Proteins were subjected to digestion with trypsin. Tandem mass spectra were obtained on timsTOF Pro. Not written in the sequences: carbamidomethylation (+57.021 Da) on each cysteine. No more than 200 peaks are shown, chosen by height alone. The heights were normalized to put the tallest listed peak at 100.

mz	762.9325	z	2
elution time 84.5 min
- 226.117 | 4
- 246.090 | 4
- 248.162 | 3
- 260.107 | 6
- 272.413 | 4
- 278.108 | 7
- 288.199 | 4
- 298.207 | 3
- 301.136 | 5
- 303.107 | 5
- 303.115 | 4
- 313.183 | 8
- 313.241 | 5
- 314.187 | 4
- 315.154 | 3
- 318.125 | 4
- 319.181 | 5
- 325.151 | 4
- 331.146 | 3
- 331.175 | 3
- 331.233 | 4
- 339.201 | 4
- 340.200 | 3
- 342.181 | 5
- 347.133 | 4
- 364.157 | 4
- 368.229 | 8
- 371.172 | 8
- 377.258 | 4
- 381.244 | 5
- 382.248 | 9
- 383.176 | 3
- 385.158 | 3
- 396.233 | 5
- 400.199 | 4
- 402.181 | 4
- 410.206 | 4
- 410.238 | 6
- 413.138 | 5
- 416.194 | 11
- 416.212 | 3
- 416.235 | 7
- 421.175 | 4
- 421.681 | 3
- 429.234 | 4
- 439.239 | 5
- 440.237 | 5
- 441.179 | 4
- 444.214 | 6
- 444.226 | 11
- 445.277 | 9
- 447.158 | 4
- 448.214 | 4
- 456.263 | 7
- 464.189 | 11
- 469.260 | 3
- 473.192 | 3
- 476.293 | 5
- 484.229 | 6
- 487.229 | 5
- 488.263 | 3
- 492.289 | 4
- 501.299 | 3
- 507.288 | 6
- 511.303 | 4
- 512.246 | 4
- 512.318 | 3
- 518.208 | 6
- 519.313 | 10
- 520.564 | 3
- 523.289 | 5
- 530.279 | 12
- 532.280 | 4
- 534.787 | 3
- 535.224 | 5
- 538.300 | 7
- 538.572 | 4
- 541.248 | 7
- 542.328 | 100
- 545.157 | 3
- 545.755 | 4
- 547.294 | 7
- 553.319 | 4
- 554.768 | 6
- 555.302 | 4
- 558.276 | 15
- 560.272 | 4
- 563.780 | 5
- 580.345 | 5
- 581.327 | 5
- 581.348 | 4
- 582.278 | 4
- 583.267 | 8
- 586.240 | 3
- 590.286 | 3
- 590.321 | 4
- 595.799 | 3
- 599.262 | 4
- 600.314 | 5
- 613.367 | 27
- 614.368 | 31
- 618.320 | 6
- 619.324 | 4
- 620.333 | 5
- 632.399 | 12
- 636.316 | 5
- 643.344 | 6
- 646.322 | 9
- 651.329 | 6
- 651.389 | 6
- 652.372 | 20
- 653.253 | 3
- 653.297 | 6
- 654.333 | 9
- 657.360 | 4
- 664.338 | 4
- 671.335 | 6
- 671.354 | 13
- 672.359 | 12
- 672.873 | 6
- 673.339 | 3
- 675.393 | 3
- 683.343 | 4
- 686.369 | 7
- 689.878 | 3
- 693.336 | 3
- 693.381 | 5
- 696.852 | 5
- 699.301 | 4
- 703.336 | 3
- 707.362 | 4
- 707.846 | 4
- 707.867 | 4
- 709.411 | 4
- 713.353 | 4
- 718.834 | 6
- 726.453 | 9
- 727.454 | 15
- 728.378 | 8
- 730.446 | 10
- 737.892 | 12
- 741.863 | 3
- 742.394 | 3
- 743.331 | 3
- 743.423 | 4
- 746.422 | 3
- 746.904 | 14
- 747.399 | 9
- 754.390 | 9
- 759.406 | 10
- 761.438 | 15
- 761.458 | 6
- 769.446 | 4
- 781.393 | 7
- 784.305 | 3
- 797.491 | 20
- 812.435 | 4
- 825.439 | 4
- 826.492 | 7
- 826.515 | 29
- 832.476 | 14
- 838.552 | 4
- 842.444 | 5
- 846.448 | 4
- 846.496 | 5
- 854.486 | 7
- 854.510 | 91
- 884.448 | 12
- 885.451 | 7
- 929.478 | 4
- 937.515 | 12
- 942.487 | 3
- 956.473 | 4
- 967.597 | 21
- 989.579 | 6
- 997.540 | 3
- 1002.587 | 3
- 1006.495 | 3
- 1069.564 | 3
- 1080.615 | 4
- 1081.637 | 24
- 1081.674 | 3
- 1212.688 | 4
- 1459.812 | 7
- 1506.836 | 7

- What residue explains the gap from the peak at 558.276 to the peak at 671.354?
  Subtraction gives 113.078, which matches the residue mass of leucine or isoleucine (L/I) (113.084).

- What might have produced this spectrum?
  AALGMNIGALAPQLGK (confidence 0.99)

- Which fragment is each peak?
  m/z 313.183: b4
m/z 339.201: int PQL
m/z 410.238: int LAPQ
m/z 416.194: int LGMN
m/z 416.235: a5
m/z 444.226: b5
m/z 445.277: y4
m/z 530.279: a6
m/z 541.248: b6-NH3
m/z 542.328: y5
m/z 558.276: b6
m/z 613.367: y6
m/z 654.333: b7-NH3
m/z 671.354: b7
m/z 726.453: y7
m/z 728.378: b8
m/z 781.393: b9-H2O
m/z 797.491: y8
m/z 854.510: y9
m/z 967.597: y10
m/z 1081.637: y11
m/z 1212.688: y12

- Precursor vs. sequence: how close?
  Referenced to the computed m/z of 762.9320, the error is +0.7 ppm.